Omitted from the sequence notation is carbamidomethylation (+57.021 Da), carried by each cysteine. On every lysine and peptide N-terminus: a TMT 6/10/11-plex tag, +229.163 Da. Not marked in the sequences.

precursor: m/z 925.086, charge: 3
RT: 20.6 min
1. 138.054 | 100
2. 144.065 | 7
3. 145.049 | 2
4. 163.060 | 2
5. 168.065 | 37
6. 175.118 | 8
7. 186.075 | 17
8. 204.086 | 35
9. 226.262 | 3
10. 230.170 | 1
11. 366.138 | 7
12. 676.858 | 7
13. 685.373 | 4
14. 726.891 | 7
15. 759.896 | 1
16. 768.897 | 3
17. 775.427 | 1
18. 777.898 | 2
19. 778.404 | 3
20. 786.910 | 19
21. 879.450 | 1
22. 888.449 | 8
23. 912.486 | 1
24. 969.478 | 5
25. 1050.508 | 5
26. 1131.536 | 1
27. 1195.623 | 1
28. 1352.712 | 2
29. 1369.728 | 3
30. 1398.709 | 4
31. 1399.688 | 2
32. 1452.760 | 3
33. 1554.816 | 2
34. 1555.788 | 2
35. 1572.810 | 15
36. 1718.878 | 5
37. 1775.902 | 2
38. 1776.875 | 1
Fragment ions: 175.118: y1, 775.427: y7, 912.486: y8, 1195.623: b9, 138.054: HexNAc fragment, 144.065: HexNAc fragment, 168.065: HexNAc-2H2O, 186.075: HexNAc-H2O, 204.086: HexNAc, 366.138: HexHexNAc, 685.373: Y0(2+), 786.910: Y1(2+), 888.449: Y2(2+), 969.478: Y3(2+), 1050.508: Y4(2+), 1131.536: Y5(2+), 1369.728: Y0, 1572.810: Y1, 1718.878: Y1+Fuc, 1775.902: Y2, 230.170: whole tag
Proposed sequence: NN[Glycan:HexNAc3Hex4Fuc1]HTASILDR (prob. 0.90)
Modifications: an N-glycan of composition HexNAc3Hex4Fuc1 on N2
Elemental formula: C108[13C]4H186N21[15N]O58
Bonds covered: 3 of 9
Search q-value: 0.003
Measured neutral mass: 2772.236 Da
Residues whose order the peaks leave open: N1-N2, T4-D9

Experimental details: The sample was sourced from Homo sapiens. Recorded for this sample: strain: SaOS-2; material: osteosarcoma cells; tmt mix: MST4 overexpression and empty vector control, three replicates each. The protein sample was treated with trypsin for digestion. Spectra were recorded on Orbitrap Fusion using HCD fragmentation.